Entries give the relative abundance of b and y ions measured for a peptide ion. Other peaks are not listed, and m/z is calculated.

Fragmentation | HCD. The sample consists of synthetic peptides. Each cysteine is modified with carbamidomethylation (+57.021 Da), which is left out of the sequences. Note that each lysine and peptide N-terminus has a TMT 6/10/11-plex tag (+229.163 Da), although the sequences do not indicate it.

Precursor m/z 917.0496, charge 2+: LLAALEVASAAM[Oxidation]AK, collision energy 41
343.254 [100] "b1"
527.375 [81] "b3"
456.338 [78] "b2"
598.413 [77] "b4"
840.539 [52] "b6"
376.276 [41] "y1"
711.497 [36] "b5"
447.313 [35] "y2"
939.608 [19] "b7"
1010.645 [12] "b8"
1097.677 [5] "b9"
594.348 [3] "y3"
665.385 [3] "y4"
1239.751 [3] "b11"
823.455 [2] "y6"
894.492 [2] "y7"
736.422 [1] "y5"
993.560 [1] "y8"
1168.714 [1] "b10"

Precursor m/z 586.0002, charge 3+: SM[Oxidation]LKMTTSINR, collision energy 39
175.119 [100] "y1"
590.326 [51] "y5"
646.882 [33] "y9²⁺"
317.202 [28] "b1"
691.373 [23] "y6"
489.278 [19] "y4"
677.877 [18] "b8²⁺"
822.414 [18] "y7"
467.793 [14] "b4²⁺"
533.314 [11] "b5²⁺"
289.162 [9] "y2"
583.838 [9] "b6²⁺"
634.361 [9] "b7²⁺"
402.246 [7] "y3"
734.419 [7] "b9²⁺"
791.441 [7] "b10²⁺"
464.238 [5] "b2"

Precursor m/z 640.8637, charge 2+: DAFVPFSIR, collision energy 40
563.303 [100] "b3"
662.371 [98] "b4"
175.119 [61] "y1"
936.530 [50] "y8"
345.197 [40] "b1"
416.234 [37] "b2"
619.356 [31] "y5"
865.493 [9] "y7"
718.425 [8] "y6"
906.492 [8] "b6"
288.203 [7] "y2"
375.235 [5] "y3"
993.524 [5] "b7"
759.424 [4] "b5"
522.303 [2] "y4"

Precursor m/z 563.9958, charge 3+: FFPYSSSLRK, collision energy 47
524.307 [100] "b2"
377.239 [96] "b1"
376.276 [60] "y1"
583.840 [14] "y8²⁺"
1166.673 [9] "y8"
657.374 [6] "y9²⁺"
784.423 [6] "b4"
323.234 [3] "y3²⁺"
535.314 [3] "y7²⁺"
621.360 [3] "b3"
871.455 [3] "b5"
906.557 [3] "y6"
1069.620 [3] "y7"
266.692 [2] "y2²⁺"
366.750 [2] "y4²⁺"
410.266 [2] "y5²⁺"
453.782 [2] "y6²⁺"
819.525 [2] "y5"
1158.603 [2] "b8"
532.377 [1] "y2"
958.487 [1] "b6"
1045.519 [1] "b7"